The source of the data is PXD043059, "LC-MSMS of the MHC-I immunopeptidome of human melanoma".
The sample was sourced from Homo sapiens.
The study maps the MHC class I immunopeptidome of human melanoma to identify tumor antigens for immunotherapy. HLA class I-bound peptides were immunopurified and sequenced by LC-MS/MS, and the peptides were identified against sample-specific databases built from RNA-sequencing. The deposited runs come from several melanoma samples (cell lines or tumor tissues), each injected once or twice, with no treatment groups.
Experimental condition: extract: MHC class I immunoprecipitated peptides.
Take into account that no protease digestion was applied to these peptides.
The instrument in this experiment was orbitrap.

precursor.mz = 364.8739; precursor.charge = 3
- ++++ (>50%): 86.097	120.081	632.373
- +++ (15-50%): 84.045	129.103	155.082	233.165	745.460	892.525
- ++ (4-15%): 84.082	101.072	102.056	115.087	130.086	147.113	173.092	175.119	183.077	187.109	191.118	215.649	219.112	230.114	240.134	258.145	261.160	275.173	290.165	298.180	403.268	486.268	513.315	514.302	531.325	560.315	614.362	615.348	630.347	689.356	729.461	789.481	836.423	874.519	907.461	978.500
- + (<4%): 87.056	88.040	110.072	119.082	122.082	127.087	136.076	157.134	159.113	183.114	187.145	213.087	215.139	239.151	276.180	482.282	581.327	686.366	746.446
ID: EAFLTQKQK - 99%
Mods: none; Elemental formula: C49H81N13O15; Precursor mass error: +2.2 ppm; Matched intensity: 75%; Cleavages seen: 8 of 8; Organism: Homo sapiens; Order not fixed by the main ion series: none
Assignments:
120.081  imm. F
632.373  y5
86.097  imm. L/I
745.460  y6
129.103  y1-H2O
233.165  int. FL-CO
84.045  imm. E-H2O
892.525  y7
84.082  imm. K-NH3
513.315  y4-H2O
183.077  b2-H2O
531.325  y4
191.118  int. AF-CO
874.519  y7-H2O
403.268  y3
147.113  y1
614.362  y5-H2O
230.114  int. TQ
275.173  y2
514.302  y4-NH3
130.086  y1-NH3
486.268  int. TQKQ
261.160  int. FL
219.112  int. AF
298.180  y7+++
102.056  a1
258.145  y2-NH3
173.092  a2
615.348  y5-NH3
101.072  imm. Q
215.139  int. LT
187.145  int. LT-CO
482.282  y8++